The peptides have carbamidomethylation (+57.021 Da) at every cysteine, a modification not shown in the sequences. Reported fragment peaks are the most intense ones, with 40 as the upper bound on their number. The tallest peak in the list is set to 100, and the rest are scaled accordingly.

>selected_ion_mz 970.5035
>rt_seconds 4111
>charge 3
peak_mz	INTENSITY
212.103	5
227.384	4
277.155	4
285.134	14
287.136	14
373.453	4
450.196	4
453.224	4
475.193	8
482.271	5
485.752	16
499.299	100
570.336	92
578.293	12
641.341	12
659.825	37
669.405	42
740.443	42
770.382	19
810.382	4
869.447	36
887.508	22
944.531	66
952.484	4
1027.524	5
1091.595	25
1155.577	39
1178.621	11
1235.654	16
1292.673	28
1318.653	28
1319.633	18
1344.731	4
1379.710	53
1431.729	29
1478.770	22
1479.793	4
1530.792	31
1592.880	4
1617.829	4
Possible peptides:
* HFSVGLEVTGQYLVSGGSFGFAVAPNIR 99%
PTMs: none | Formula: C134H201N35O38 | Backbone bonds with an ion: 20 of 27 | Protein: Adventurous gliding motility protein CglE (MXAN_4866, Q1D2U9) | Neutral mass: 2908.489 Da | Stretches of unproven order: H1-F2, S3-L6, P25-R28
Peak assignments:
m/z 499.299: y4
m/z 570.336: y5
m/z 944.531: y9
m/z 1379.710: y14
m/z 740.443: y7
m/z 669.405: y6
m/z 1155.577: b11
m/z 659.825: b12(2+)
m/z 869.447: b8
m/z 1530.792: b14
m/z 1431.729: b13
m/z 1292.673: y13
m/z 1318.653: b12
m/z 1091.595: y10
m/z 1478.770: y15
m/z 887.508: y8
m/z 770.382: b7
m/z 1235.654: y12
m/z 485.752: b9(2+)
m/z 285.134: b2
m/z 287.136: internal TGQ
m/z 578.293: b11(2+)
m/z 641.341: b6
m/z 1178.621: y11
m/z 482.271: y4-NH3
m/z 1027.524: b10
m/z 212.103: internal PN
m/z 1617.829: b15
m/z 453.224: b4-H2O
m/z 450.196: internal TGQY
m/z 952.484: b9-H2O
m/z 277.155: y5-NH3(2+)

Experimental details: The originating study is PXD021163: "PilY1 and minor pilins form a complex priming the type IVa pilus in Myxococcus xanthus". The sample material stems from Myxococcus xanthus DK 1622. Experimental condition: strain: DK1622 derivative. The proteins had been digested by trypsin. Data acquired on Q Exactive.